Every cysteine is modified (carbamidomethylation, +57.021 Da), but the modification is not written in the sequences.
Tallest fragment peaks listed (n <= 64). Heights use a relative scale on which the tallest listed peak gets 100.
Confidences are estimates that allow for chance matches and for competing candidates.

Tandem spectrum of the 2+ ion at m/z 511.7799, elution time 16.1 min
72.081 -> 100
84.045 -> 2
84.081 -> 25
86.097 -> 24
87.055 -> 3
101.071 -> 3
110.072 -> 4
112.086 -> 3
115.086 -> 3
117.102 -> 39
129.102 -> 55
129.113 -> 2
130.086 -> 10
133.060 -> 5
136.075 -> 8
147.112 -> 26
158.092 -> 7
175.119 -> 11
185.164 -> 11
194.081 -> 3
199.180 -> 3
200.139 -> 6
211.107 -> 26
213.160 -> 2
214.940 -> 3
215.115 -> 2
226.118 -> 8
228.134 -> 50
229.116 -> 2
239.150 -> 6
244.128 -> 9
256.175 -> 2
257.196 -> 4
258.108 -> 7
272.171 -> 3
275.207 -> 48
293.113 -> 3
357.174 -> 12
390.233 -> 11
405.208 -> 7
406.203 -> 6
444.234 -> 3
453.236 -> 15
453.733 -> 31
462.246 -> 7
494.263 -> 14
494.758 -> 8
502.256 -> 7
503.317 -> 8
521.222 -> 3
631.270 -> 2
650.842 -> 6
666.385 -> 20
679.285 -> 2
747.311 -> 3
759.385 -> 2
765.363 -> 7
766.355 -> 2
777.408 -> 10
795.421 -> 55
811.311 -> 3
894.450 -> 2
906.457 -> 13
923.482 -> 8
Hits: {"VQEYLDKK": "almost certain"}
PTMs: none
Formula: C46H75N11O15
Error: +0.8 ppm
Backbone bonds with an ion: 7 of 7
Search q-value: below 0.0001
Neutral mass: 1021.545 Da
Peak annotations:
72.081 -> 100 [V immonium]
84.045 -> 2 [E-H2O immonium]
84.081 -> 25 [K-NH3 immonium]
86.097 -> 24 [L/I immonium]
87.055 -> 3 [?]
101.071 -> 3 [Q immonium]
110.072 -> 4 [?]
112.086 -> 3 [?]
115.086 -> 3 [?]
117.102 -> 39 [?]
129.102 -> 55 [y1-H2O]
129.113 -> 2 [?]
130.086 -> 10 [y1-NH3]
133.060 -> 5 [?]
136.075 -> 8 [Y immonium]
147.112 -> 26 [y1]
158.092 -> 7 [?]
175.119 -> 11 [?]
185.164 -> 11 [?]
194.081 -> 3 [?]
199.180 -> 3 [?]
200.139 -> 6 [a2]
211.107 -> 26 [b2-NH3]
213.160 -> 2 [?]
214.940 -> 3 [?]
215.115 -> 2 [?]
226.118 -> 8 [?]
228.134 -> 50 [b2]
229.116 -> 2 [int. LD]
239.150 -> 6 [?]
244.128 -> 9 [int. DK]
256.175 -> 2 [?]
257.196 -> 4 [y2-H2O]
258.108 -> 7 [int. QE]
272.171 -> 3 [?]
275.207 -> 48 [y2]
293.113 -> 3 [int. EY]
357.174 -> 12 [b3]
390.233 -> 11 [y3]
405.208 -> 7 [?]
406.203 -> 6 [?]
444.234 -> 3 [?]
453.236 -> 15 [y7-H2O²⁺]
453.733 -> 31 [y7-NH3²⁺]
462.246 -> 7 [y7²⁺]
494.263 -> 14 [?]
494.758 -> 8 [?]
502.256 -> 7 [?]
503.317 -> 8 [y4]
521.222 -> 3 [int. EYLD]
631.270 -> 2 [?]
650.842 -> 6 [?]
666.385 -> 20 [y5]
679.285 -> 2 [?]
747.311 -> 3 [?]
759.385 -> 2 [?]
765.363 -> 7 [?]
766.355 -> 2 [?]
777.408 -> 10 [y6-H2O]
795.421 -> 55 [y6]
811.311 -> 3 [?]
894.450 -> 2 [?]
906.457 -> 13 [y7-NH3]
923.482 -> 8 [y7]

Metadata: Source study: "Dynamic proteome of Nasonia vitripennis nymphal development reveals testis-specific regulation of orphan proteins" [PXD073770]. In terms of species, the sample is from Nasonia vitripennis. The proteins underwent trypsin digestion. These spectra were measured on Q Exactive HF.